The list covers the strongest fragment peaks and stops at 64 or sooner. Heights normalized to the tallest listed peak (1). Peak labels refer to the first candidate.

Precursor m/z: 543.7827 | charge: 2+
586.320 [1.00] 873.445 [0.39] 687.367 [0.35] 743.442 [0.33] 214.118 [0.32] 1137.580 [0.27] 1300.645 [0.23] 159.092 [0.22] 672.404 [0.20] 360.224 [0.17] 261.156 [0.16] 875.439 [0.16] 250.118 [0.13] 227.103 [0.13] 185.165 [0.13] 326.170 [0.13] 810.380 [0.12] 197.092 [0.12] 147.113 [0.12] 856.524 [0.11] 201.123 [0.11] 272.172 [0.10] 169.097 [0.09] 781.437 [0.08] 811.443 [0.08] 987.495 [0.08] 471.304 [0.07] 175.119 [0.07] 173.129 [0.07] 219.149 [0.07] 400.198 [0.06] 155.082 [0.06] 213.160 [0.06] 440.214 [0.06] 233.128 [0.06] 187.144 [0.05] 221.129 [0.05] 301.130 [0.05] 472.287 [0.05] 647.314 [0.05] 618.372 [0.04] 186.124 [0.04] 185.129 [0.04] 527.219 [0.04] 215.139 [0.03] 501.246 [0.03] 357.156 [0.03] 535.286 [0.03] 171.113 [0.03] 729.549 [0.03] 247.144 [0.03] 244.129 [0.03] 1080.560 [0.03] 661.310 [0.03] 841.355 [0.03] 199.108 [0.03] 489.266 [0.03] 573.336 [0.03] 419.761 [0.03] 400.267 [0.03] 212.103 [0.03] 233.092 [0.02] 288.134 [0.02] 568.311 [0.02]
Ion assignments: y1 (147.113), Imm-W (159.092), internal TP-28 (171.113), a2 (186.124), b2-17 (197.092), internal TP (199.108), b2 (214.118), internal PE (227.103), y2-17 (244.129), y2 (261.156), internal WT (288.134), internal NW (301.130), internal PEV (326.170), y3 (360.224), b3 (400.198), internal PEVN (440.214), y4 (489.266), b4 (501.246), y5-18 (568.311), y5 (586.320), y6 (687.367), y7 (873.445), y8 (987.495)
Sequence: VNWTPEVNK
Probability correct: 0.99
Mods: none
Molecular formula: C49H75N13O15
Mass error: +0.3 ppm
Protein match: Structural maintenance of chromosomes flexible hinge domain-containing protein 1 (Smchd1, Q6P5D8)
Position in protein: 1094-1102
Species: Mus musculus
Neutral mass: 1085.551 Da
Order taken from the database: none

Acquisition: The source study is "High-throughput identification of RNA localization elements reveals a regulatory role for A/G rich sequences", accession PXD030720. The sample comes from Mus musculus. Sample conditions: material: RNA pull-down eluate from differentiated neuronal cell lysate; extract: desthiobiotinylated RNA affinity purification. Digest: trypsin. Data acquired on Q Exactive HF. Fragment peaks have been charge-reduced to 1+ wherever their charge could be determined.